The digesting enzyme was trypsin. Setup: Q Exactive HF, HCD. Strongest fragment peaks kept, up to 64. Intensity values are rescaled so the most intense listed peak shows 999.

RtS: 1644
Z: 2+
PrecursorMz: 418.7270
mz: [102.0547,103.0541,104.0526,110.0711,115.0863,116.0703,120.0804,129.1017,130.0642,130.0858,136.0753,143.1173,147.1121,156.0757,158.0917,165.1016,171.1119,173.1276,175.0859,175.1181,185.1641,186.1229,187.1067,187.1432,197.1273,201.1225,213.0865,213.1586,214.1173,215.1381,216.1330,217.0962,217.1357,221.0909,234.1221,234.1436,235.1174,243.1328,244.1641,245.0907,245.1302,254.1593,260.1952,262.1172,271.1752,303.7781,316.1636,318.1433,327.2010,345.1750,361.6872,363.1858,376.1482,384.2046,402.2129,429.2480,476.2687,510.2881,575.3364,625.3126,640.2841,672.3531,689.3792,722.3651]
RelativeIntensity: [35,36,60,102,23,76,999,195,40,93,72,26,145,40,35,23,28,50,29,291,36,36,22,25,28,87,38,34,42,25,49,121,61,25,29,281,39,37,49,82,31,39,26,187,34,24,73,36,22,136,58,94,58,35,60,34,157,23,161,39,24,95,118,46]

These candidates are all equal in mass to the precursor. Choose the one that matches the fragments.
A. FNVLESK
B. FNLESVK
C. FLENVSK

FNVLESK, candidate A.

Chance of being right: 99%
Peak labels: 147.1121 -> y1; 234.1436 -> y2; 363.1858 -> y3; 476.2687 -> y4; 575.3364 -> y5; 689.3792 -> y6; 262.1172 -> b2; 129.1017 -> y1-H2O; 130.0858 -> y1-NH3; 216.1330 -> y2-H2O; 345.1750 -> y3-H2O; 672.3531 -> y6-NH3; 245.0907 -> b2-NH3; 234.1221 -> a2; 185.1641 -> int. VL-CO; 186.1229 -> int. NV-CO; 213.1586 -> int. VL; 214.1173 -> int. NV; 215.1381 -> int. LE-CO; 243.1328 -> int. LE; 327.2010 -> int. NVL; 102.0547 -> E immonium; 120.0804 -> F immonium